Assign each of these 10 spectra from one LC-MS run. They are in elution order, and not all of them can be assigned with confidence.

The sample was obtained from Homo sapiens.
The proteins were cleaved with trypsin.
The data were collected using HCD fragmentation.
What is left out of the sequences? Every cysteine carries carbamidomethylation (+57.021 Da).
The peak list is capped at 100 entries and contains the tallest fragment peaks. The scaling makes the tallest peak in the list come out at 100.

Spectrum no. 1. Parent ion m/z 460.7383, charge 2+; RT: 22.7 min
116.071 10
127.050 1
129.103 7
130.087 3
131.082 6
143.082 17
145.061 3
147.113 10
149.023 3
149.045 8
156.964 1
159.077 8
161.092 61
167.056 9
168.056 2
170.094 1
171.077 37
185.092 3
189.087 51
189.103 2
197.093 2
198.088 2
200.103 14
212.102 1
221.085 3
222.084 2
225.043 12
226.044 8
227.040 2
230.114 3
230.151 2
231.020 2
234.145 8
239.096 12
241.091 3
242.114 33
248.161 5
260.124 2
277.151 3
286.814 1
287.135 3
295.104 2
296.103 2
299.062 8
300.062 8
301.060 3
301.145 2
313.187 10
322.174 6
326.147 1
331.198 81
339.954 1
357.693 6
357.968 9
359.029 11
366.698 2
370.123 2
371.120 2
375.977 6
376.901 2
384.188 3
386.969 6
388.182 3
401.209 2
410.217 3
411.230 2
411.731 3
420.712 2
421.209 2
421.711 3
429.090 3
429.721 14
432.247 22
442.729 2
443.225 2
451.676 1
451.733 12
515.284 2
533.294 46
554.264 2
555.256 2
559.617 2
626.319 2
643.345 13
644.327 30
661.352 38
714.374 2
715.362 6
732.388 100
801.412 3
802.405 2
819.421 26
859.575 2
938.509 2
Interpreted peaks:
y1 +K: 147.113
y2 +S: 234.145
y3 +P: 331.198
y4 +T: 432.247
y5 +T: 533.294
y6 +Q: 661.352
y7 +A: 732.388
y7(2+): 366.698
y8 +S: 819.421
y8(2+): 410.217
b2 +TS: 189.087
b3 +A: 260.124
b4 +Q: 388.182
y1-H2O: 129.103
y1-NH3: 130.087
y3-H2O: 313.187
y5-H2O: 515.284
y6-H2O: 643.345
y6-NH3: 644.327
y6-H2O(2+): 322.174
y7-H2O: 714.374
y7-NH3: 715.362
y7-H2O(2+): 357.693
y8-H2O: 801.412
y8-H2O(2+): 401.209
b2-H2O: 171.077
b3-H2O: 242.114
a2: 161.092
p-H2O(2+): 451.733
SA-CO internal: 131.082
SA internal: 159.077
PS internal: 185.092
AQ internal: 200.103
QT-H2O internal: 212.102
QT internal: 230.114
SAQ internal: 287.135
Top hit: TSAQTTPSK
Conf.: 99%
Molecular formula: C37H65N11O16
Precursor error: +1.1 ppm
Explained intensity: 74%
Cleavages seen: 8 of 8
Protein's organism: Homo sapiens
Precursor neutral mass: 919.462 Da
Order not shown by the fragments: none

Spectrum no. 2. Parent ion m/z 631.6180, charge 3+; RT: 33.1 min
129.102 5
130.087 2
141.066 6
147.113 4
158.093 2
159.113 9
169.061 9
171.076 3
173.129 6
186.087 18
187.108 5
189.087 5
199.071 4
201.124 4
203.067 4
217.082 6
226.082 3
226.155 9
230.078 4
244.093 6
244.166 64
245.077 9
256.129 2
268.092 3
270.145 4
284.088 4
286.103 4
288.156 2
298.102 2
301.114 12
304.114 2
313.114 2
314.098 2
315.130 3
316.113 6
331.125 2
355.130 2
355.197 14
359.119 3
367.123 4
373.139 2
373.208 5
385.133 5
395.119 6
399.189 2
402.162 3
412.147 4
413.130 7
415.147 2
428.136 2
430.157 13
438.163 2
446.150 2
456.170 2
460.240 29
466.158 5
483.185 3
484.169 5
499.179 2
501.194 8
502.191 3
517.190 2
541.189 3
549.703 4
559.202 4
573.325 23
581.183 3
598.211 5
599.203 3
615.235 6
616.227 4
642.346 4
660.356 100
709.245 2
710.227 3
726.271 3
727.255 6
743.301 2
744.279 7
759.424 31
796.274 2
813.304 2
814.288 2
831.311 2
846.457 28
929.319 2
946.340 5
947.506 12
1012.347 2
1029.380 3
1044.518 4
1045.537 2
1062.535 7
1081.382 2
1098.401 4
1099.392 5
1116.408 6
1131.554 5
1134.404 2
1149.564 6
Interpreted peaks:
y1 +K: 147.113
y2 +P: 244.166
y3 +E: 373.208
y3(2+): 187.108
y4 +S: 460.240
y5 +L: 573.325
y6 +S: 660.356
y7 +V: 759.424
y8 +S: 846.457
y9 +T: 947.506
y10 +D: 1062.535
y11 +S: 1149.564
b2 +AN: 186.087
b3 +D: 301.114
b4 +E: 430.157
b5 +A: 501.194
b6 +N(+0.98): 616.227
b7 +Q: 744.279
b8 +S: 831.311
b9 +D: 946.340
y1-H2O: 129.102
y1-NH3: 130.087
y2-H2O: 226.155
y3-H2O: 355.197
y6-H2O: 642.346
y10-H2O: 1044.518
y11-H2O: 1131.554
b2-NH3: 169.061
b3-NH3: 284.088
b4-H2O: 412.147
b4-NH3: 413.130
b5-H2O: 483.185
b5-NH3: 484.169
b6-H2O: 598.211
b7-H2O: 726.271
b7-NH3: 727.255
b8-H2O: 813.304
b8-NH3: 814.288
b9-NH3: 929.319
b10-H2O: 1029.380
b11-H2O: 1116.408
a2: 158.093
a4: 402.162
TS-H2O internal: 171.076
SL-CO internal: 173.129
TS internal: 189.087
DT-H2O internal: 199.071
SL internal: 201.124
SD internal: 203.067
DT internal: 217.082
ND internal: 230.078
N(+0.98)Q internal: 244.093
DE internal: 245.077
TSV-H2O internal: 270.145
SDT-H2O internal: 286.103
TSV internal: 288.156
DEA-H2O internal: 298.102
SDT internal: 304.114
N(+0.98)QS-H2O internal: 313.114
AN(+0.98)Q internal: 315.130
DEA internal: 316.113
N(+0.98)QS internal: 331.125
NDE internal: 359.119
N(+0.98)QSD internal: 446.150
Top hit: ANDEAN(+0.98)QSDTSVSLSEPK
Conf.: 55%
Next best: ANDEANQ(+0.98)SDTSVSLSEPK (45%)
Positional isomers that this scan does not fully resolve.
Protein's organism: Homo sapiens
Precursor neutral mass: 1891.832 Da

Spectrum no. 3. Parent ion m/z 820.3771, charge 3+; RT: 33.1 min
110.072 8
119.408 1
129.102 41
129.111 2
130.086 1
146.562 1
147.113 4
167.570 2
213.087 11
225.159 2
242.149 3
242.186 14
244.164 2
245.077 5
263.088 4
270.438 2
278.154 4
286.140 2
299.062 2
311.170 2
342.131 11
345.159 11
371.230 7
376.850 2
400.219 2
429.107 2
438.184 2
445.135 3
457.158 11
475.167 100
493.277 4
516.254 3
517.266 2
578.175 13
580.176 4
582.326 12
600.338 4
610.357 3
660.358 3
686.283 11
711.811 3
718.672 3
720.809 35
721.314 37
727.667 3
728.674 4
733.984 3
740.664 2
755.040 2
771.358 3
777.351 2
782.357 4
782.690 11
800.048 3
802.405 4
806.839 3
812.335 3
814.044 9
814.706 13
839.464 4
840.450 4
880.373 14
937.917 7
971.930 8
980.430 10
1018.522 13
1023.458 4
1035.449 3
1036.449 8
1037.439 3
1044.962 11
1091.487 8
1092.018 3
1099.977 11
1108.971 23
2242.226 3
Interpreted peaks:
y1 +K: 147.113
y2 +M: 278.154
y11(2+): 720.809
y13(2+) +GD: 806.839
y14(2+) +F: 880.373
y16(2+) +SI: 980.430
y17(2+) +Q(+0.98): 1044.962
b2 +LK: 242.186
b3 +E: 371.230
b18(2+): 1091.487
y1-H2O: 129.102
y1-NH3: 130.086
y11-H2O(2+): 711.811
b2-NH3: 225.159
p-NH3(3+): 814.706
immonium H: 110.072
y11(2+) isotope: 721.314
Top hit: LKEQ(+0.98)SIFGDHRDEEEETHMK
Conf.: 45%
Next best: LKEQSIFGDHRDEEEETHMK picked at isotope +1 (40%)
Either deamidation, or the instrument picked a heavier isotope.
Protein's organism: Homo sapiens
Precursor neutral mass: 2458.109 Da

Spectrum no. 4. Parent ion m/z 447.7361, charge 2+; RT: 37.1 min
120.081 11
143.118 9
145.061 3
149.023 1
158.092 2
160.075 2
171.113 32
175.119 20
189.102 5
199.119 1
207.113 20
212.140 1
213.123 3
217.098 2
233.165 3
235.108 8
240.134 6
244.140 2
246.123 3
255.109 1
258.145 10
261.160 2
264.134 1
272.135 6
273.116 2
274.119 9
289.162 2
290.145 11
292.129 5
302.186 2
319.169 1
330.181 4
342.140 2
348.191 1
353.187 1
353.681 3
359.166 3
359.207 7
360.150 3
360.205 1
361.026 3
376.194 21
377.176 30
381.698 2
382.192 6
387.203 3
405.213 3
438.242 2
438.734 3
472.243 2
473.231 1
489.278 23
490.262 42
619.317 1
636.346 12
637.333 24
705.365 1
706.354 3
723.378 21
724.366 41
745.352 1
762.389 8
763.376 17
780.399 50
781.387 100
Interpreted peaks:
y1 +R: 175.119
y2 +N(+0.98): 290.145
y3 +S: 377.176
y4 +L: 490.262
y5 +F: 637.333
y5(2+): 319.169
y6 +S: 724.366
y7 +G: 781.387
b2 +IG: 171.113
b3 +S: 258.145
b4 +F: 405.213
y1-NH3: 158.092
y2-H2O: 272.135
y2-NH3: 273.116
y3-H2O: 359.166
y3-NH3: 360.150
y4-NH3: 473.231
y5-H2O: 619.317
y6-H2O: 706.354
y6-H2O(2+): 353.681
y7-H2O: 763.376
y7-H2O(2+): 382.192
b3-H2O: 240.134
b4-H2O: 387.203
a2: 143.118
p-H2O(2+): 438.734
GS internal: 145.061
SF-CO internal: 207.113
SF-H2O internal: 217.098
FL-CO internal: 233.165
SF internal: 235.108
FL internal: 261.160
GSF-H2O internal: 274.119
GSF internal: 292.129
SFL-H2O internal: 330.181
SFL internal: 348.191
immonium F: 120.081
Top hit: IGSFLSN(+0.98)R
Conf.: 98%
Molecular formula: C39H63N11O13
Precursor error: -3.4 ppm
Explained intensity: 71%
Cleavages seen: 7 of 7
Protein's organism: Homo sapiens
Precursor neutral mass: 893.458 Da
Order not shown by the fragments: none

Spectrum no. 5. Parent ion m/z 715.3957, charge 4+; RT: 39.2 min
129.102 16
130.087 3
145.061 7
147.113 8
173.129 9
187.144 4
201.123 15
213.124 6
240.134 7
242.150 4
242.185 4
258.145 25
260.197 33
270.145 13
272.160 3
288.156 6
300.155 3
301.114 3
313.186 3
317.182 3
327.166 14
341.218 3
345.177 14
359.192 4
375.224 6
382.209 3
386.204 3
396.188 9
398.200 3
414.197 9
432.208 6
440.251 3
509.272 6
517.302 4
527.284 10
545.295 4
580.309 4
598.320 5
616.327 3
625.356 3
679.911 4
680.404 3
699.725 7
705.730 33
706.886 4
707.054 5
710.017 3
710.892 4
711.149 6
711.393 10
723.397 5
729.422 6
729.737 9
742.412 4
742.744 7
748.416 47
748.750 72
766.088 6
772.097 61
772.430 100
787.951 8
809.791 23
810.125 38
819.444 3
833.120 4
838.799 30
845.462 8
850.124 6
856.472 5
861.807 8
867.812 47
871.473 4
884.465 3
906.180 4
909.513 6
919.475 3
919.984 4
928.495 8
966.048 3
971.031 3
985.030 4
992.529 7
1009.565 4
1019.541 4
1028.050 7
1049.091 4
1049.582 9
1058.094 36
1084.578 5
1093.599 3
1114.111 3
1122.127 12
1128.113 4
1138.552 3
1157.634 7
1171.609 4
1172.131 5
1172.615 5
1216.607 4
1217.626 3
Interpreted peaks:
y1 +K: 147.113
y2 +L: 260.197
y3 +D: 375.224
y12(2+): 679.911
y14(2+) +SE: 787.951
y15(2+) +D: 845.462
y16(2+) +K: 909.513
y17(2+) +L: 966.048
y18(2+) +S: 1009.565
y19(2+) +P: 1058.094
y19(3+): 705.730
y21(2+) +GA: 1122.127
y21(3+): 748.416
y22(2+) +A: 1157.634
y22(3+): 772.097
y23(3+) +L: 809.791
y24(3+) +S: 838.799
y25(3+) +S: 867.812
b2 +SG: 145.061
b3 +L: 258.145
b4 +S: 345.177
b5 +S: 432.208
b6 +L: 545.295
b7 +A: 616.327
y1-H2O: 129.102
y1-NH3: 130.087
y2-H2O: 242.185
y19-H2O(2+): 1049.091
y19-NH3(2+): 1049.582
b3-H2O: 240.134
b4-H2O: 327.166
b5-H2O: 414.197
b6-H2O: 527.284
b7-H2O: 598.320
a4: 317.182
p-H2O(4+): 710.892
LS-CO internal: 173.129
LS internal: 201.123
LAG internal: 242.150
LSS-H2O internal: 270.145
SLA internal: 272.160
LSS internal: 288.156
LAGA internal: 313.186
SSLA internal: 359.192
p-H2O(4+) isotope: 711.149
y21(3+) isotope: 748.750
y22(3+) isotope: 772.430
y23(3+) isotope: 810.125
Top hit: SGLSSLAGAPSLKDSESKRGNTVLKDLK
Conf.: 99%
Molecular formula: C121H212N36O43
Precursor error: +1.0 ppm
Explained intensity: 77%
Cleavages seen: 16 of 27
Protein's organism: Homo sapiens
Precursor neutral mass: 2857.554 Da
Order not shown by the fragments: S1-G2, G8-A9, S15-E16, S17-K25

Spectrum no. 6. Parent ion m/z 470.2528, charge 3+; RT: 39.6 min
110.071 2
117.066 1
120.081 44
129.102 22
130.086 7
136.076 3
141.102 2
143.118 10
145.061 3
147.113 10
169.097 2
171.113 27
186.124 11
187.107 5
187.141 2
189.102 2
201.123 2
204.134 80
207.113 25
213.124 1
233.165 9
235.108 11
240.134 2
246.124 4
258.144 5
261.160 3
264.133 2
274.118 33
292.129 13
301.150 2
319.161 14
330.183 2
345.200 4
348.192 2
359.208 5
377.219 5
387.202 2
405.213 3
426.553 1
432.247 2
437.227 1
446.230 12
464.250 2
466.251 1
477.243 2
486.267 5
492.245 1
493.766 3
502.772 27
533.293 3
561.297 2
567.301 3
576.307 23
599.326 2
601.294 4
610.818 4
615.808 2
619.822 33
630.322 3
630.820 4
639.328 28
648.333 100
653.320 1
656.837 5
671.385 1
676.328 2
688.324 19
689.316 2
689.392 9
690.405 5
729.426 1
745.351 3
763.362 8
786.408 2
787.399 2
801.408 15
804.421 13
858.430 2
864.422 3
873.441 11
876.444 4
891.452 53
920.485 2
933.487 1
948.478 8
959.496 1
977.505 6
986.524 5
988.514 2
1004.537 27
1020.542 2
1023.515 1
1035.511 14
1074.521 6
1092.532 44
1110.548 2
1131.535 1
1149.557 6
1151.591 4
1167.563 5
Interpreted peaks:
y1 +K: 147.113
y2 +G: 204.134
y3 +D: 319.161
y4 +L: 432.247
y5 +T: 533.293
y6 +R: 689.392
y6(2+): 345.200
y7 +N(+0.98): 804.421
y8 +S: 891.452
y8(2+): 446.230
y9 +L: 1004.537
y9(2+): 502.772
y10(2+) +F: 576.307
y11(2+) +S: 619.822
y12(2+) +G: 648.333
b2 +IG: 171.113
b3 +S: 258.144
b4 +F: 405.213
b9: 977.505
y1-H2O: 129.102
y1-NH3: 130.086
y2-H2O: 186.124
y2-NH3: 187.107
y3-H2O: 301.150
y6-H2O: 671.385
y7-H2O: 786.408
y7-NH3: 787.399
y8-H2O: 873.441
y8-H2O(2+): 437.227
y9-H2O: 986.524
y9-H2O(2+): 493.766
y10-H2O(2+): 567.301
y11-H2O(2+): 610.818
y12-H2O(2+): 639.328
b3-H2O: 240.134
b4-H2O: 387.202
b9-H2O: 959.496
a2: 143.118
a4: 377.219
p-H2O(3+): 464.250
GS-CO internal: 117.066
GS internal: 145.061
LS internal: 201.123
SF-CO internal: 207.113
FL-CO internal: 233.165
SF internal: 235.108
FL internal: 261.160
GSF-H2O internal: 274.118
GSF internal: 292.129
SFL-H2O internal: 330.183
SFL internal: 348.192
N(+0.98)RTL internal: 486.267
immonium F: 120.081
Top hit: IGSFLSN(+0.98)RTLDGK
Conf.: 99%
Molecular formula: C61H101N17O21
Precursor error: +0.6 ppm
Explained intensity: 78%
Cleavages seen: 12 of 12
Protein's organism: Homo sapiens
Precursor neutral mass: 1407.737 Da
Order not shown by the fragments: none

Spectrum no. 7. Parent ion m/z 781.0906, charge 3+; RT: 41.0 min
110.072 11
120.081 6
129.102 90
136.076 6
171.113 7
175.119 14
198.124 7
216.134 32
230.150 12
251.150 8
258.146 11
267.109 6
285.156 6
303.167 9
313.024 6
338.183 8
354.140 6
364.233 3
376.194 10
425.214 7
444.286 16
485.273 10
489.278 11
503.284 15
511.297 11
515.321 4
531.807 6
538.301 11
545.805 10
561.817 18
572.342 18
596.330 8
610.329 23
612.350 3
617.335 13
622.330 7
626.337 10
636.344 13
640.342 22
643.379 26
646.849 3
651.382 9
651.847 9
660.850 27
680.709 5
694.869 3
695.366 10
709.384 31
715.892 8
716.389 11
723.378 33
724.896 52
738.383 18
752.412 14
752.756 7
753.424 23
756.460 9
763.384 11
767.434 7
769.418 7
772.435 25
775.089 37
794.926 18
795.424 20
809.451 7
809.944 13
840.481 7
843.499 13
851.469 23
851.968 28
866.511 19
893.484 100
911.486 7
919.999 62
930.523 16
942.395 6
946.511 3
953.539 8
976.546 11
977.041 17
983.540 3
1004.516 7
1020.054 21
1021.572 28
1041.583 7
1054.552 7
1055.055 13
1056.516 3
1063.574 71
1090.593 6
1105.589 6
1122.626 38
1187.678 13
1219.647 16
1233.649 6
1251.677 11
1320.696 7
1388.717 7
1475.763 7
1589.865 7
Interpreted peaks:
y1 +R: 175.119
y3 +SN: 376.194
y4 +L: 489.278
y5 +F: 636.344
y6 +S: 723.378
y8 +IG: 893.484
y9 +K: 1021.572
y9(2+): 511.297
y10 +T: 1122.626
y10(2+): 561.817
y11 +E: 1251.677
y11(2+): 626.337
y12 +H: 1388.717
y12(2+): 694.869
y13 +S: 1475.763
y13(2+): 738.383
y14(2+) +L: 794.926
y15(2+) +L: 851.469
y16(2+) +H: 919.999
y17(2+) +L: 976.546
y18(2+) +S: 1020.054
y19(2+) +S: 1063.574
y19(3+): 709.384
b2 +SK: 216.134
b3 +S: 303.167
b5 +SL: 503.284
b6 +H: 640.342
b7 +L: 753.424
b8 +L: 866.511
b9 +S: 953.539
b10 +H: 1090.593
b10(2+): 545.805
b11 +E: 1219.647
b11(2+): 610.329
b12 +T: 1320.696
b12(2+): 660.850
b13(2+) +K: 724.896
b15(2+) +IG: 809.944
b18(2+) +SFL: 983.540
y10-NH3: 1105.589
y11-H2O: 1233.649
y11-H2O(2+): 617.335
y16-NH3(2+): 911.486
y19-NH3(2+): 1055.055
b2-H2O: 198.124
b3-H2O: 285.156
b5-H2O: 485.273
b6-H2O: 622.330
b12-H2O(2+): 651.847
b13-H2O(2+): 715.892
b13-NH3(2+): 716.389
b14-H2O(2+): 772.435
a6: 612.350
p-H2O(3+): 775.089
IG internal: 171.113
TK internal: 230.150
LH internal: 251.150
IGS internal: 258.146
HE internal: 267.109
SLH internal: 338.183
SHE internal: 354.140
LHL internal: 364.233
SSLH internal: 425.214
immonium H: 110.072
immonium F: 120.081
y14(2+) isotope: 795.424
y15(2+) isotope: 851.968
y17(2+) isotope: 977.041
Top hit: SKSSLHLLSHETKIGSFLSNR
Conf.: 99%
Molecular formula: C102H169N31O32
Precursor error: -2.1 ppm
Explained intensity: 76%
Cleavages seen: 17 of 20
Protein's organism: Homo sapiens
Precursor neutral mass: 2340.250 Da
Order not shown by the fragments: S1-K2, I14-G15, S19-N20

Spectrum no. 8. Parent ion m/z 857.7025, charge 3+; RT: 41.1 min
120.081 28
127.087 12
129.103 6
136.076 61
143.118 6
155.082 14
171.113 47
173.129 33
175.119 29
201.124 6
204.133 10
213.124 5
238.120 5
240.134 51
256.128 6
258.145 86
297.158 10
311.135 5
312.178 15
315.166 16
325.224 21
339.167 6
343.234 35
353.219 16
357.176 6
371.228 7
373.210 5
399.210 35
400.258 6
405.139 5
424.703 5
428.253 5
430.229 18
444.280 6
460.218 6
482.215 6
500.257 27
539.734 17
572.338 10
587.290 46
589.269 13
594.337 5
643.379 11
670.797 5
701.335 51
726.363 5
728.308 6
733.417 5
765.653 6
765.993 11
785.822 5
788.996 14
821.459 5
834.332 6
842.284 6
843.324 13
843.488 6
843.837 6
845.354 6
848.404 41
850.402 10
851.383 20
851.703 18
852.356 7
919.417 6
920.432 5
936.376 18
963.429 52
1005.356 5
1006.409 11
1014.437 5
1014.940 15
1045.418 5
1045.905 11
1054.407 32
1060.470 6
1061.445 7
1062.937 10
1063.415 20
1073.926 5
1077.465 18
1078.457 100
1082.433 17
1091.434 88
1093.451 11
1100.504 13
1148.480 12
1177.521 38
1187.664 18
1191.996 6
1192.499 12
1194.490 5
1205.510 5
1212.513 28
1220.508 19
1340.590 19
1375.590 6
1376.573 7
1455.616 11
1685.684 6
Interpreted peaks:
y1 +R: 175.119
y2 +H: 312.178
y3 +S: 399.210
y4 +T: 500.257
y5 +S: 587.290
y6 +N: 701.335
y7 +F: 848.404
y7(2+): 424.703
y8 +D: 963.429
y8(2+): 482.215
y9 +D: 1078.457
y9(2+): 539.734
y10 +V: 1177.521
y10(2+): 589.269
y11 +Y: 1340.590
y11(2+): 670.797
y12 +D: 1455.616
y12(2+): 728.308
y13(2+) +D: 785.822
y14 +D: 1685.684
y14(2+): 843.324
y16(2+) +GE: 936.376
b2 +IG: 171.113
b3 +S: 258.145
b4 +L: 371.228
b5 +G: 428.253
y9-NH3: 1061.445
y14-H2O(2+): 834.332
y18-H2O(2+): 1006.409
y19-H2O(2+): 1062.937
y21-NH3(2+): 1148.480
y22-NH3(2+): 1191.996
y23-NH3(2+): 1220.508
b3-H2O: 240.134
b4-H2O: 353.219
b14-H2O: 1375.590
a2: 143.118
a4: 343.234
a5: 400.258
p-H2O(3+): 851.383
p-NH3(3+): 851.703
SL-CO internal: 173.129
SL internal: 201.124
GSLG internal: 315.166
immonium F: 120.081
immonium Y: 136.076
y22-NH3(2+) isotope: 1192.499
Top hit: IGSLGLGTGEDDDYVDDFNSTSHR picked at isotope +1
Conf.: 90%
Molecular formula: C107H160N30O44
Explained intensity: 65%
Cleavages seen: 19 of 23
Protein's organism: Homo sapiens
Precursor neutral mass: 2570.086 Da (M+1 peak)
Order not shown by the fragments: I1-G2, L6-T8, G9-E10

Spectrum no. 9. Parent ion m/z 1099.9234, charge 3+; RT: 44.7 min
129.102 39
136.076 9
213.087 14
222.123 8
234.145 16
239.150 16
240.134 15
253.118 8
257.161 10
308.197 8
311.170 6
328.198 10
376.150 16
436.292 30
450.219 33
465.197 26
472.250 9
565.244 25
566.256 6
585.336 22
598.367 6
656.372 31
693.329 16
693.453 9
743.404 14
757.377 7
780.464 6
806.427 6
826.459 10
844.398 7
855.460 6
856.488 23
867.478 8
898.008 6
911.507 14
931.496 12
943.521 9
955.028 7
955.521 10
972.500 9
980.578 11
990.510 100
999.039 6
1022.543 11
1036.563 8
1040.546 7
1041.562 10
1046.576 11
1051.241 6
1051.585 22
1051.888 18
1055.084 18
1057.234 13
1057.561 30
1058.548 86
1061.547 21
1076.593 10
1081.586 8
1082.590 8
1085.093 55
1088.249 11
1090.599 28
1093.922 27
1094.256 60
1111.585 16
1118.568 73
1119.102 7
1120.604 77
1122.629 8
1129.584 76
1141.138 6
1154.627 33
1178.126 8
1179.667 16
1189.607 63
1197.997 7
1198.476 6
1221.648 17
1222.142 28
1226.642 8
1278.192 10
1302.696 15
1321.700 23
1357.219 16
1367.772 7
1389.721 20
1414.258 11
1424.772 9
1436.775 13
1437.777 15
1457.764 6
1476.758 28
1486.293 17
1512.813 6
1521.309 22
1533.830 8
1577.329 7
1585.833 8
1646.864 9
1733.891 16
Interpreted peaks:
y2 +SK: 234.145
y4 +SE: 450.219
y5 +D: 565.244
y7 +LK: 806.427
y9 +PS: 990.510
y10 +A: 1061.547
y11 +G: 1118.568
y12 +A: 1189.607
y13 +L: 1302.696
y14 +S: 1389.721
y15 +S: 1476.758
y17 +GL: 1646.864
y18 +S: 1733.891
y19(2+) +K: 931.496
y21(2+) +PL: 1036.563
y22(2+) +P: 1085.093
y23(2+) +A: 1120.604
y24(2+) +D: 1178.126
y25(2+) +S: 1221.648
y26(2+) +L: 1278.192
y27(2+) +S: 1321.700
y28(2+) +A: 1357.219
y32(2+): 1521.309
b2 +KQ: 257.161
b3 +A: 328.198
b5 +GS: 472.250
b6 +L: 585.336
b7 +A: 656.372
b8 +S: 743.404
b9 +L: 856.488
b10 +S: 943.521
b11 +D: 1058.548
b12 +A: 1129.584
b13 +P: 1226.642
b15 +PL: 1436.775
b17(2+) +KS: 826.459
b19(2+) +GL: 911.507
b20(2+) +S: 955.028
b22(2+) +SL: 1055.084
b23(2+) +A: 1090.599
b24(2+) +G: 1119.102
b25(2+) +A: 1154.627
b30(2+): 1424.772
y1-H2O: 129.102
y9-H2O: 972.500
b2-H2O: 239.150
b2-NH3: 240.134
b3-NH3: 311.170
b11-H2O: 1040.546
b12-H2O: 1111.585
b22-NH3(2+): 1046.576
b23-H2O(2+): 1081.586
p-H2O(3+): 1093.922
p-NH3(3+): 1094.256
PPL internal: 308.197
PPLK internal: 436.292
b20(2+) isotope: 955.521
y25(2+) isotope: 1222.142
b15 isotope: 1437.777
Top hit: KQAGSLASLSDAPPLKSGLSSLAGAPSLKDSESK
Conf.: 99%
Molecular formula: C141H241N39O51
Precursor error: +0.6 ppm
Explained intensity: 77%
Cleavages seen: 25 of 33
Protein's organism: Homo sapiens
Precursor neutral mass: 3296.748 Da
Order not shown by the fragments: K1-Q2, G4-S5, P14-L15, G18-L19, P26-S27, L28-K29, S31-E32, S33-K34

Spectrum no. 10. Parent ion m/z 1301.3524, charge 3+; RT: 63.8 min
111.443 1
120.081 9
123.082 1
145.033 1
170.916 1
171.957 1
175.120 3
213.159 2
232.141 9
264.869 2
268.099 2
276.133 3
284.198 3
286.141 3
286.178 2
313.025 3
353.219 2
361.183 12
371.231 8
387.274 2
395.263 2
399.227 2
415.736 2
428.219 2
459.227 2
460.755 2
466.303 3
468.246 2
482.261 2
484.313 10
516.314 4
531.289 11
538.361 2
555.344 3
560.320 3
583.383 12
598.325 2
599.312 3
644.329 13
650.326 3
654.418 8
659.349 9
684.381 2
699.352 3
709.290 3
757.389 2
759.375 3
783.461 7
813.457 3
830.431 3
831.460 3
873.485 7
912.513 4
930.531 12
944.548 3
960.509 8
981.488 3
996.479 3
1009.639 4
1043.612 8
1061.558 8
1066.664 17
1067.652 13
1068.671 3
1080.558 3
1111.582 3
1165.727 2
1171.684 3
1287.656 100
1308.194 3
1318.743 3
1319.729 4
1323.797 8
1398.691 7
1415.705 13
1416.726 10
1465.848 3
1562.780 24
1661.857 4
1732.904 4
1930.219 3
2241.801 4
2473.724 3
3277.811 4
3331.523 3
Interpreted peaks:
y1 +R: 175.120
y2 +G: 232.141
y3 +E: 361.183
y5 +GL: 531.289
y6 +Q: 659.349
y8 +TL: 873.485
y9 +S: 960.509
y10 +T: 1061.558
y12 +PE: 1287.656
y12(2+): 644.329
y13 +Q: 1415.705
y14 +F: 1562.780
y15 +V: 1661.857
y16 +A: 1732.904
b2 +LV: 213.159
b3 +A: 284.198
b4 +S: 371.231
b5 +L: 484.313
b6 +V: 583.383
b7 +A: 654.418
b8 +E: 783.461
b9 +F: 930.531
b10 +L: 1043.612
b11 +Q: 1171.684
b12 +F: 1318.743
y13-NH3: 1398.691
y13-H2O(2+): 699.352
b4-H2O: 353.219
b5-H2O: 466.303
b9-H2O: 912.513
QF internal: 276.133
TLA internal: 286.178
immonium F: 120.081
Top hit: LVASLVAEFLQFFNLDFTLAVFQPETSTLQGLEGR picked at isotope +1
Conf.: 70%
Next best: LVASLVAEFLQFFN(+0.98)LDFTLAVFQPETSTLQGLEGR (20%)
Either deamidation, or the instrument picked a heavier isotope.
Protein's organism: Homo sapiens
Precursor neutral mass: 3901.035 Da (M+1 peak)